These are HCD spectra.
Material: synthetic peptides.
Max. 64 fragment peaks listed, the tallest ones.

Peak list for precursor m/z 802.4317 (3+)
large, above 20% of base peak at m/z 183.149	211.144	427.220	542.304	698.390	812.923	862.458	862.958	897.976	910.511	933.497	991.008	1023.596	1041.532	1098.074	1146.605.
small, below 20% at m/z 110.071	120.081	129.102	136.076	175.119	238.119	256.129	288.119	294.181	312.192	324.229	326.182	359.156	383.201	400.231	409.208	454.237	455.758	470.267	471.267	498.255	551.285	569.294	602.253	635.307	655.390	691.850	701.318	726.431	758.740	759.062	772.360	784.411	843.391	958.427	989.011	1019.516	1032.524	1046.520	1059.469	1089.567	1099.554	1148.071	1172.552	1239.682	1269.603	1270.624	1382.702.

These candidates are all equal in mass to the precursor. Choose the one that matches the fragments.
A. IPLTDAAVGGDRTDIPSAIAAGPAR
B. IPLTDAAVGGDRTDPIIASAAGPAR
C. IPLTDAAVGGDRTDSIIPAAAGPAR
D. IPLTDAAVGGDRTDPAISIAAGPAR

IPLTDAAVGGDRTDIPSAIAAGPAR, listed as A. How many b and y ions does each candidate match? 23 for A, 20 for B, 20 for C and 21 for D.

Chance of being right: 0.99
Assigned peaks: 175.12 = y1, 183.15 = a2, 211.14 = b2, 238.12 = internal PSA-H2O, 256.13 = internal PSA, 288.12 = internal TDA, 294.18 = internal PLT-H2O, 312.19 = internal PLT, 324.23 = b3, 326.18 = y3-NH3, 359.16 = internal TDAA, 383.20 = y4-NH3, 400.23 = y4, 427.22 = internal PLTD, 454.24 = y5-NH3, 455.76 = y10^2+, 471.27 = y5, 498.26 = internal PLTDA, 542.30 = y6, 569.29 = internal PLTDAA, 655.39 = y7, 691.85 = b14^2+, 698.39 = y14^2+, 726.43 = y8, 784.41 = y16^2+, 812.92 = y17^2+, 862.46 = y18^2+, 862.96 = y18^2+ isotope, 897.98 = y19^2+, 910.51 = y10, 933.50 = y20^2+, 991.01 = y21^2+, 1023.60 = y11, 1032.52 = y22-H2O^2+, 1041.53 = y22^2+, 1089.57 = y23-NH3^2+, 1098.07 = y23^2+, 1146.61 = y24^2+, 1382.70 = b14